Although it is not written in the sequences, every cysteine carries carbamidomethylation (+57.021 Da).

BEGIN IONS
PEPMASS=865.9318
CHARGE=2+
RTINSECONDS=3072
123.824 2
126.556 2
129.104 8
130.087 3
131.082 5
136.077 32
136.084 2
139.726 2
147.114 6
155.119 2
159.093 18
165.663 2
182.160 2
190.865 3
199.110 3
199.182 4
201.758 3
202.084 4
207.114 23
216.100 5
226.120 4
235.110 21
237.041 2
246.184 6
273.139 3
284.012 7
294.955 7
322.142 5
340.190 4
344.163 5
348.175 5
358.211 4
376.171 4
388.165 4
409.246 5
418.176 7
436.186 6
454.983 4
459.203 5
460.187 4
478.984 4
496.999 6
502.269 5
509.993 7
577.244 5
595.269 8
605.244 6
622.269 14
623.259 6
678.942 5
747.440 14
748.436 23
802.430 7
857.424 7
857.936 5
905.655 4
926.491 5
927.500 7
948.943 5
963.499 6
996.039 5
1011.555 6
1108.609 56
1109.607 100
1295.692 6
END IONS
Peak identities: 147.114 y1+ +K; 246.184 y2+ +V; 409.246 y3+ +Y; 748.436 y6+ +PQ[+0.9840]L; 1109.607 y9+ +PTY; 1295.692 y10+ +W; 235.110 b2+ +AY; 322.142 b3+ +S; 436.186 b4+ +N; 622.269 b5+ +W; 129.104 y1-H2O+; 130.087 y1-NH3+; 418.176 b4-H2O+; 605.244 b5-NH3+; 207.114 a2+; 857.424 parent-NH3++; 199.110 int PT; 202.084 int SN; 340.190 int PQ[+0.9840]L; 388.165 int SNW; 136.077 immonium Y; 159.093 immonium W
Best candidate: AYSNWPTYPQ[+0.9840]LYVK [85%]; alternatively AYSNWPTYPQLYVK picked at isotope +1 [10%]
Elemental formula: C84H115N17O23
Monoisotopic mass: 1729.8352 Da
Backbone bonds with an ion: 8 of 13
Protein: Glutaredoxin-3 (GLRX3, O76003)
Taxon: Homo sapiens
Neutral mass: 1729.849 Da

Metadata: The sample is from Homo sapiens. Proteins were digested with trypsin. Which fragmentation method? HCD.